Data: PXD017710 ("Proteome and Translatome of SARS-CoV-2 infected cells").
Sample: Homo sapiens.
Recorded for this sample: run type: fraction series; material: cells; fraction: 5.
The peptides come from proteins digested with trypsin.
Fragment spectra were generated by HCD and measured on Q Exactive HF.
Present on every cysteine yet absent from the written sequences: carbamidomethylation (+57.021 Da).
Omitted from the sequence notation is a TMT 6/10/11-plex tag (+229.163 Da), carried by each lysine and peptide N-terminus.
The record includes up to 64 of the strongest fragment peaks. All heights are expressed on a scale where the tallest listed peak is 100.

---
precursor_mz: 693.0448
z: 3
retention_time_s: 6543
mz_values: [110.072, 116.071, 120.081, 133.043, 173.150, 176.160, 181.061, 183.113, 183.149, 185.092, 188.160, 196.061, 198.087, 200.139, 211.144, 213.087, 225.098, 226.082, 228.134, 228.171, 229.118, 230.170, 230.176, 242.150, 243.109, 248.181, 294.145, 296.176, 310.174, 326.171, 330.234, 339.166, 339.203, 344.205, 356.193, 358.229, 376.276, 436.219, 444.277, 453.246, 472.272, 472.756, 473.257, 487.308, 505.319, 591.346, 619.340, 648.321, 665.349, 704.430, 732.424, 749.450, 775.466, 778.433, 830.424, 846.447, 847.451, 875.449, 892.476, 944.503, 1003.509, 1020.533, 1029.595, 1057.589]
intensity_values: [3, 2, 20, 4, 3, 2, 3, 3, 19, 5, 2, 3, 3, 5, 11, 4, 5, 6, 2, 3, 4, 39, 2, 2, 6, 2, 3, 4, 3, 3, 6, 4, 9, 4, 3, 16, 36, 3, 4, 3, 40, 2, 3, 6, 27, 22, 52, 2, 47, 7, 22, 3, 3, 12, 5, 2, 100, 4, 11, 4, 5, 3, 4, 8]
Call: QNFIDPLQNLCEK
Estimated probability: 0.99
Close rivals: n/a
Mods: only the fixed ones | Bonds covered: 12 of 12 | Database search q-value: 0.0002 | Source protein: Endophilin-A2 (SH3GL1, Q99961) | Location: 137-149 | Observed mass: 2076.113 Da
Identified fragments:
| m/z | ion |
|---|---|
| 120.081 | immonium F |
| 133.043 | immonium C(cam) |
| 183.149 | int. PL-CO |
| 185.092 | int. DP-CO |
| 200.139 | int. NL-CO |
| 211.144 | int. PL |
| 213.087 | int. DP |
| 228.134 | int. NL |
| 229.118 | int. ID |
| 230.170 | intact tag |
| 242.150 | int. LQ |
| 243.109 | int. QN |
| 326.171 | int. IDP |
| 330.234 | a1 |
| 339.203 | int. PLQ |
| 356.193 | int. LQN |
| 358.229 | b1 |
| 376.276 | y1 |
| 444.277 | a2 |
| 453.246 | int. PLQN |
| 472.272 | b2 |
| 487.308 | y2-H2O |
| 505.319 | y2 |
| 591.346 | a3 |
| 619.340 | b3 |
| 648.321 | y3-NH3 |
| 665.349 | y3 |
| 704.430 | a4 |
| 732.424 | b4 |
| 778.433 | y4 |
| 830.424 | b5-NH3 |
| 847.451 | b5 |
| 875.449 | y5-NH3 |
| 892.476 | y5 |
| 944.503 | b6 |
| 1003.509 | y6-NH3 |
| 1020.533 | y6 |
| 1029.595 | a7 |
| 1057.589 | b7 |